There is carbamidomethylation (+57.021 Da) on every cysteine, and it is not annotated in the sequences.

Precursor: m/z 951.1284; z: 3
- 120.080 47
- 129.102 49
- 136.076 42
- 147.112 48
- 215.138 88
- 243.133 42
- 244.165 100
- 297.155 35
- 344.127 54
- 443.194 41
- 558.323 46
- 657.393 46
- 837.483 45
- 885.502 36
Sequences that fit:
1. LEPMDVEEAGKEYQFAEEVVGGTVPK (confidence 60%)
Fragment assignments:
ion	m/z
imm F	120.080
y1-H2O+	129.102
imm Y	136.076
y1+	147.112
a2+	215.138
b2+	243.133
y2+	244.165
int. PMD	344.127
int. PMDV	443.194
y6+	558.323
y7+	657.393
y9+	885.502

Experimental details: Conditions of this sample: material: biological traces on historical clothing; extract: SDS-PAGE single band, trypsin digest. Proteolysis: trypsin. Tandem mass spectra were obtained on Orbitrap Astral.